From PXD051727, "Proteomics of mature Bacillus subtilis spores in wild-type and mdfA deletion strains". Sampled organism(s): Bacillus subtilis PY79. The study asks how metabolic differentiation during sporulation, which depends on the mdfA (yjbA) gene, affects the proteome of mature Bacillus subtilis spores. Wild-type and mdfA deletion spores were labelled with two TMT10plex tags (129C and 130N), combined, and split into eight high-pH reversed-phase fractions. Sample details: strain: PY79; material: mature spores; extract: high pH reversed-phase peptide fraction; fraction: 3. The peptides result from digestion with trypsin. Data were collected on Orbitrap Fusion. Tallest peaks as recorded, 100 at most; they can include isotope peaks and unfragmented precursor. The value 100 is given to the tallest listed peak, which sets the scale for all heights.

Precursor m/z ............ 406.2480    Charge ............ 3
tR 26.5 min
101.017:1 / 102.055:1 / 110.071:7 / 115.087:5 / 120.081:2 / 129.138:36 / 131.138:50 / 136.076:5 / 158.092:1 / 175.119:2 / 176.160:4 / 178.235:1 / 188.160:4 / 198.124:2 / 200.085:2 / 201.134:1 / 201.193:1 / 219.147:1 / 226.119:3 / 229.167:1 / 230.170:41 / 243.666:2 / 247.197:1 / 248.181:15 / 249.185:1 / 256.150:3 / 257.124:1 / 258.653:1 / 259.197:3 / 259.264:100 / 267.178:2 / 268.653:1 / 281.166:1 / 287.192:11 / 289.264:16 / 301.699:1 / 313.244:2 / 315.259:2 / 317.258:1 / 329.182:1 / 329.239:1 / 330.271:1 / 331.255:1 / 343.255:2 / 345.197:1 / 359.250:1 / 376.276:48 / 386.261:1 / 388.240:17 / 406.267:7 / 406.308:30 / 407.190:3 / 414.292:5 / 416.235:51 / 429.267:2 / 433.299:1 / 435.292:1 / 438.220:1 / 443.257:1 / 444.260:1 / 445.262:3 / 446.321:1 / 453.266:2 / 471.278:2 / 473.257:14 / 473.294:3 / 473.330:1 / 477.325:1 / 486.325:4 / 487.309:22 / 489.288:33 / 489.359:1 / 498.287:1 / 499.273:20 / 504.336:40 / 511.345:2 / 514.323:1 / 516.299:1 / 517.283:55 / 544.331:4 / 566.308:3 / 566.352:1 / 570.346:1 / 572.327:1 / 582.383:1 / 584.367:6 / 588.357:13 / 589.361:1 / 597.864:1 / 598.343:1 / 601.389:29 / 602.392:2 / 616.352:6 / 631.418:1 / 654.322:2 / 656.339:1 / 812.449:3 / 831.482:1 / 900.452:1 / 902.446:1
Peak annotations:
| m/z | ion |
|---|---|
| 102.055 | immonium E |
| 129.138 | tag reporter |
| 131.138 | tag reporter |
| 198.124 | int(PQ-CO) |
| 226.119 | int(PQ) |
| 230.170 | tag ion |
| 259.197 | a1 |
| 287.192 | b1 |
| 359.250 | y1-NH3 |
| 376.276 | y1 |
| 388.240 | a2 |
| 416.235 | b2 |
| 486.325 | y2-H2O |
| 487.309 | y2-NH3 |
| 489.288 | a3 |
| 499.273 | b3-H2O |
| 504.336 | y2 |
| 517.283 | b3 |
| 584.367 | y3-NH3 |
| 588.357 | a4 |
| 589.361 | a4 isotope |
| 598.343 | b4-H2O |
| 601.389 | y3 |
| 602.392 | y3 isotope |
| 616.352 | b4 |
Possible peptides:
1. (tmt)-GETVPQK(tmt) - confident, 98%
Formula: C48[13C]8H95N11[15N]2O16 | Calculated monoisotopic mass: 1215.7229 Da | Intensity explained: 63% | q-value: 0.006 | Protein: Protein YloV (yloV, O34751) | Measured neutral mass: 1215.722 Da | Order taken from the database: none